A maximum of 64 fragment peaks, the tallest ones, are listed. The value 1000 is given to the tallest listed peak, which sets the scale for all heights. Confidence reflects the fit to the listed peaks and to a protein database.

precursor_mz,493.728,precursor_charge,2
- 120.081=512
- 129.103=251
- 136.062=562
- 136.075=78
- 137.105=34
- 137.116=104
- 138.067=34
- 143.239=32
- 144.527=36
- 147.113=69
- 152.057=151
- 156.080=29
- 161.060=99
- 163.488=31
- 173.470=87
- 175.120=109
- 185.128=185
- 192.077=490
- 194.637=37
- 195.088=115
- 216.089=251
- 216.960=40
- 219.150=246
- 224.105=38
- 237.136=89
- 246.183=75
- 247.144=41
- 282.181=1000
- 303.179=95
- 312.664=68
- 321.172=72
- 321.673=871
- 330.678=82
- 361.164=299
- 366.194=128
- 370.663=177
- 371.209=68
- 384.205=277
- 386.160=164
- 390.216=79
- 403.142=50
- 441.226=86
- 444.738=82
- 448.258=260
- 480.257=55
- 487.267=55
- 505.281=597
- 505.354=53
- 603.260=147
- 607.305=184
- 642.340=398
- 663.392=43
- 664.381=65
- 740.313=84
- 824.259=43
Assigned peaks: 185.13 y1 +R(+10), 282.18 y2 +P, 603.26 y5 +GPS(ph), 740.31 y6 +H, 370.66 y6^2, 247.14 b2 +FV, 384.21 b3 +H, 441.23 b4 +G, 448.26 y4-98, 505.28 y5-98, 642.34 y6-98, 321.67 y6-98^2, 371.21 y7-98^2, 366.19 b3-18, 607.31 b6-98, 219.15 a2, 444.74 parent-98^2, 195.09 int(HG), 237.14 int(VH), 120.08 imm. F
Candidate sequences:
  FVHGPS(ph)PR(+10) (high, 99%)
Modified residues: phosphorylation on S6 and a heavy SILAC label on R8; Elemental formula: C35[13C]6H62N9[15N]4O13P; Explained intensity: 59%; Protein: Zinc finger CCCH domain-containing protein 13 (ZC3H13, Q5T200); Taxon: Homo sapiens

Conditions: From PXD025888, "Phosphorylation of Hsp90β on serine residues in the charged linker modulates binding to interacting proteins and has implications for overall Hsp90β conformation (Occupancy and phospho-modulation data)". The sample was sourced from Homo sapiens. For these measurements the instrument was Orbitrap Fusion.